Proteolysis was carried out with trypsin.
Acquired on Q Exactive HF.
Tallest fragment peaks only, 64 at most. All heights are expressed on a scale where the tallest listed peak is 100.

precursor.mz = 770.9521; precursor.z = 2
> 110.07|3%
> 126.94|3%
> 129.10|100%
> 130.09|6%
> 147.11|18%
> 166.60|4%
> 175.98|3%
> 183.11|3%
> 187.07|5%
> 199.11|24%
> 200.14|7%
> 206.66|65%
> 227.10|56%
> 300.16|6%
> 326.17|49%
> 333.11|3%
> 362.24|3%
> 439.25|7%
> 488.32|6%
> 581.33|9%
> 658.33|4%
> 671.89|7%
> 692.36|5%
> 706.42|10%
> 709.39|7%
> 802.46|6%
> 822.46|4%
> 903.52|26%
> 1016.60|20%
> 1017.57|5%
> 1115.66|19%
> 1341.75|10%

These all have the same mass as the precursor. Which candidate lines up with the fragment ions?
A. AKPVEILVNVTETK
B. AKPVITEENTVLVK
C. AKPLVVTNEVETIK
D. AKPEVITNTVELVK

D; AKPEVITNTVELVK. Match counts for b and y ions: 5 for A, 4 for B, 3 for C and 8 for D.

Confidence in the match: 0.99
Ion assignments: {"129.10": "y(1)-H2O", "326.17": "internal-PEV", "903.52": "y(8)", "1016.60": "y(9)", "1115.66": "y(10)", "147.11": "y(1)", "1341.75": "y(12)", "439.25": "internal-PEVI", "200.14": "b(2)", "802.46": "y(7)", "488.32": "y(4)", "130.09": "y(1)-NH3", "183.11": "b(2)-NH3"}